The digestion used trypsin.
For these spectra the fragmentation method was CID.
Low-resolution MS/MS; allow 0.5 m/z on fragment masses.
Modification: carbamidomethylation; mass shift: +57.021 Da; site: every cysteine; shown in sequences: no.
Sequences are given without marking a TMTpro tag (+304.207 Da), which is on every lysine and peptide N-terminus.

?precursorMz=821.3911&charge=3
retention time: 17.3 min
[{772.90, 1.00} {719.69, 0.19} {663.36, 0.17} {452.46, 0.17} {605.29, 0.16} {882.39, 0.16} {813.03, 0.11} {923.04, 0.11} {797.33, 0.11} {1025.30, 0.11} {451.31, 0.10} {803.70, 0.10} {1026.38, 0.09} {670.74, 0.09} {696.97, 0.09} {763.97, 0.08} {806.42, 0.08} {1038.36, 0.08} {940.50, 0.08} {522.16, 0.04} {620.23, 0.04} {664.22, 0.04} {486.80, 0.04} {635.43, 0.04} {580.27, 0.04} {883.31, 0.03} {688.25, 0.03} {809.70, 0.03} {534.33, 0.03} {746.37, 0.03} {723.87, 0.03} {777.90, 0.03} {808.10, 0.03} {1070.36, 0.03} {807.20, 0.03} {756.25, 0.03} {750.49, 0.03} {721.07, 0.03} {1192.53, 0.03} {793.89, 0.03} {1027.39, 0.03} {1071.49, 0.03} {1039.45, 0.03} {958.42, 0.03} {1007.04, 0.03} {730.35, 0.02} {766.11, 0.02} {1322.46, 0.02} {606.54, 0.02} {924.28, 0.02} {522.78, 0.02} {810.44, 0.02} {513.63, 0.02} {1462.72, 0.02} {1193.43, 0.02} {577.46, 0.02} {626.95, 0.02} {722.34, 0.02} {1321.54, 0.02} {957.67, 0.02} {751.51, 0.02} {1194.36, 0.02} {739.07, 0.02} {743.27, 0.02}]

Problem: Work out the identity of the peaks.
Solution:
451.31	y1 +K
580.27	y2 +E
806.42	y4 +PE
452.46	y5²⁺ +P
1070.36	y6 +S(+79.97)
635.43	y8²⁺ +QA
670.74	y9²⁺ +A
719.69	y10²⁺ +P
722.34	b4
1025.30	b7 +SDT
1321.54	b10 +PAQ
696.97	b11²⁺ +A
486.80	y6-H3PO4²⁺
721.07	y11-H3PO4²⁺

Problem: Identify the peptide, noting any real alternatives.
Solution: SSQDSDTPAQAS(+79.97)PPEEK
Probability correct: 99%
Competing matches: none

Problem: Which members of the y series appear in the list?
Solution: y1, y2, y4, y5, y6, y8, y9 and y10.

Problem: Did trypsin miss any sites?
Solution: Zero.